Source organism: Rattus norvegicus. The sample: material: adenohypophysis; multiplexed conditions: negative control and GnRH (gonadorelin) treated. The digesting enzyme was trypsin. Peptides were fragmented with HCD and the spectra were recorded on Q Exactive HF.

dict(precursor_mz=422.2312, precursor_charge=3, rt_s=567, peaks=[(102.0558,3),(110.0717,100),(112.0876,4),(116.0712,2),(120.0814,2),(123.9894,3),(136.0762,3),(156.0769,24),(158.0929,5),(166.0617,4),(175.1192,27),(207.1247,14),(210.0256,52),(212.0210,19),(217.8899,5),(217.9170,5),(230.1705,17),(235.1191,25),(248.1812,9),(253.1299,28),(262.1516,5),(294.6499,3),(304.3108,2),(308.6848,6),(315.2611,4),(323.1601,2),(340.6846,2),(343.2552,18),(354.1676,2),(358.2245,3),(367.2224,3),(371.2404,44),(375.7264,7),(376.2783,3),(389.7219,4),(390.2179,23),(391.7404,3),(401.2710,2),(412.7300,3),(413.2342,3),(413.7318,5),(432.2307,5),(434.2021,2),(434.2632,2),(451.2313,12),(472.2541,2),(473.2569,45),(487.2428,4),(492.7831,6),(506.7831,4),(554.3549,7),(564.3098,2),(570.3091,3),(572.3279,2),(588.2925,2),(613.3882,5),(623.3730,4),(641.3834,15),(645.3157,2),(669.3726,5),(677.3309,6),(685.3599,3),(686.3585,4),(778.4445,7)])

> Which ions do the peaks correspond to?
156.0769 [y1 +H], 253.1299 [y2 +P], 487.2428 [y4 +PH], 343.2552 [b1 +[TMT6plex]-I], 554.3549 [b3 +PN], 641.3834 [b4 +S], 778.4445 [b5 +H], 389.7219 [b5++], 506.7831 [b7++ +PH], 235.1191 [y2-H2O], 623.3730 [b4-H2O], 315.2611 [a1], 613.3882 [a4], 110.0717 [H immonium], 230.1705 [whole tag]

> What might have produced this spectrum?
{"[TMT6plex]-IPNSHPHPH": "99%"}

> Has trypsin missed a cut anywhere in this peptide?
Missed sites: 0.